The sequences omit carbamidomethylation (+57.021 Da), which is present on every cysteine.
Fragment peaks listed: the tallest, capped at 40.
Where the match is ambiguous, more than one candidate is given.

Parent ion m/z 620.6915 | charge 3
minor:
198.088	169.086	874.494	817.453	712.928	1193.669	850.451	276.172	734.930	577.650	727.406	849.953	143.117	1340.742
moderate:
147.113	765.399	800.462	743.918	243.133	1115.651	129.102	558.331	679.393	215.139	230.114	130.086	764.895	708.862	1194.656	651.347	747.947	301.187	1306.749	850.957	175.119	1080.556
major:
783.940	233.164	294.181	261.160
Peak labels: 147.113 y1 +K; 294.181 y2 +F; 1115.651 y9; 558.331 y9^2+; 679.393 y11^2+ +LE; 743.918 y12^2+ +E; 800.462 y13^2+ +L; 261.160 b2 +LF; 727.406 b12^2+; 783.940 b13^2+ +I; 129.102 y1-H2O; 130.086 y1-NH3; 276.172 y2-H2O; 233.164 a2; 215.139 int. LE-CO; 243.133 int. LE
Putative peptide: LFLELEPQVRDIIFK
Match confidence: 0.99
Theoretical neutral mass: 1859.0557 Da
Intensity explained: 68%
Cleavages seen: 7 of 14
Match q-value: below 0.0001
From protein: COP9 signalosome complex subunit 1 (Gps1, Q99LD4)
Position in protein: 298-312
Protein's organism: Mus musculus

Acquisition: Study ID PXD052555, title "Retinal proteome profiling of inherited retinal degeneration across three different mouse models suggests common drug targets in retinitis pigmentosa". This one is from Mus musculus. The digest was prepared with trypsin. Note that the data were acquired on Q Exactive with HCD fragmentation.